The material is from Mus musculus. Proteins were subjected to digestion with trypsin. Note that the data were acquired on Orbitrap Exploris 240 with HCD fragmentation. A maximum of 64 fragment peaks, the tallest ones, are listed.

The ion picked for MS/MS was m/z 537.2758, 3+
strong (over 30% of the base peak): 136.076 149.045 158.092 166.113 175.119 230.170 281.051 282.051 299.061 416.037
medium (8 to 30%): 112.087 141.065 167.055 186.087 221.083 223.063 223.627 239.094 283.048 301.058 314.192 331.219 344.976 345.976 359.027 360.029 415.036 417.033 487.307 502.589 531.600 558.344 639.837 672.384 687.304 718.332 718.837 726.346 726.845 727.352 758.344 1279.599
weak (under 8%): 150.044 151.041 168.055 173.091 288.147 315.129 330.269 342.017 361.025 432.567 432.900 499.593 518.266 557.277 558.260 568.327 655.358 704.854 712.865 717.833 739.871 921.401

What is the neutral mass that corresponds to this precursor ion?
Computed: 1608.806 Da. Method: (m/z − 1.00728) × 3.

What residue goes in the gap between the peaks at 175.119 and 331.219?
The gap is 156.100, which matches arginine (R), residue mass 156.101.

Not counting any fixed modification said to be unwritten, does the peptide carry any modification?
Yes, this peptide has a TMT 6/10/11-plex tag on K4.

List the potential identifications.
NAEK(tmt)YAEEDRR
Probability correct: 99%
Other candidates: n/a

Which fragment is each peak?
| m/z | ion |
|---|---|
| 112.09 | immonium R-NH3 |
| 136.08 | immonium Y |
| 158.09 | a2 |
| 166.11 | y2++ |
| 175.12 | y1 |
| 186.09 | b2 |
| 223.63 | y3++ |
| 230.17 | intact tag |
| 288.15 | y4++ |
| 314.19 | y2-NH3 |
| 315.13 | b3 |
| 331.22 | y2 |
| 432.57 | y8+++ |
| 432.90 | y8+++ iso1 |
| 518.27 | b7++ |
| 531.60 | parent-NH3+++ |
| 557.28 | y4-H2O |
| 558.26 | y4-NH3 |
| 558.34 | AEK(tmt) internal |
| 639.84 | y8-NH3++ |
| 655.36 | b4-NH3 |
| 672.38 | b4 |
| 687.30 | y5-NH3 |
| 712.87 | y9++ |
| 739.87 | y10-NH3++ |
| 758.34 | y6-NH3 |
| 921.40 | y7-NH3 |
| 1279.60 | b9 |